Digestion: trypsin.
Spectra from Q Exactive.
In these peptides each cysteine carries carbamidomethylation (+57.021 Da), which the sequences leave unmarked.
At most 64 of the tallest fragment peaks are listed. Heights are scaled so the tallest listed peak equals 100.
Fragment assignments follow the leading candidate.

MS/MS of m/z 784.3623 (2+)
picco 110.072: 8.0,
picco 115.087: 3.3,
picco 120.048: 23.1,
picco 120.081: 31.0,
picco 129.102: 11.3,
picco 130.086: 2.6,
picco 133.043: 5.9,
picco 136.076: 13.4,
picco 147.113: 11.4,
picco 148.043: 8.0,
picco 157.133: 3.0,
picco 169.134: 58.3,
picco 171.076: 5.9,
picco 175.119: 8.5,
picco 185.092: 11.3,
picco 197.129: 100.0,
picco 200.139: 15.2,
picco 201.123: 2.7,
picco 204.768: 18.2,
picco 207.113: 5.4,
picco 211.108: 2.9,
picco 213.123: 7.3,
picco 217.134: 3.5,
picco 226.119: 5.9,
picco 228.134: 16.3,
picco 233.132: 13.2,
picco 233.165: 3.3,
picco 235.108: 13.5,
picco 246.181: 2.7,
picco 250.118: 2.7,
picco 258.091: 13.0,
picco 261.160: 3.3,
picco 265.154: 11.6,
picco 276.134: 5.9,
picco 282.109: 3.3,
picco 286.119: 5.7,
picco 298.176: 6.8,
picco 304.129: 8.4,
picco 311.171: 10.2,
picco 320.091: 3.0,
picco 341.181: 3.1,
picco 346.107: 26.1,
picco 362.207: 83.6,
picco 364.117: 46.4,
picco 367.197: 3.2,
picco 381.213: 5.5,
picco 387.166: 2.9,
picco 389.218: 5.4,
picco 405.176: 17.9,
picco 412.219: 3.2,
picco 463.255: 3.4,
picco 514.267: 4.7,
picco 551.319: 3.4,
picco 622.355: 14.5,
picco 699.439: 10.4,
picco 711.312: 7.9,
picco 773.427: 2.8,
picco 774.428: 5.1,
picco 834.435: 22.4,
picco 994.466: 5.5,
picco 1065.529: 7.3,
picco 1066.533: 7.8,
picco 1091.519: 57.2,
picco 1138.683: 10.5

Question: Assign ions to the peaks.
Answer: {"147.113": "y1 +K", "381.213": "y3 +SF", "551.319": "y5 +GL", "622.355": "y6 +A", "834.435": "y8 +PD", "994.466": "y9 +C", "1091.519": "y10 +P", "364.117": "b3 +DTM[Oxidation]", "129.102": "y1-H2O", "130.086": "y1-NH3", "346.107": "b3-H2O", "120.081": "imm(F)", "133.043": "imm(C(cam))"}

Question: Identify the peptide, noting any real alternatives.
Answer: DTM[Oxidation]IPCPDAGLSFK
Conf.: 99%

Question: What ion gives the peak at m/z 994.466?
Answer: m/z 994.466 is identified as y9, representing the last 9 residues (CPDAGLSFK), charge 1+.

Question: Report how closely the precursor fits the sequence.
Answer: We calculate m/z 784.3602, so the error is +2.7 ppm.

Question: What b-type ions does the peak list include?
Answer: b3.

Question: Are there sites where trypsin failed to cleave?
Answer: None were missed.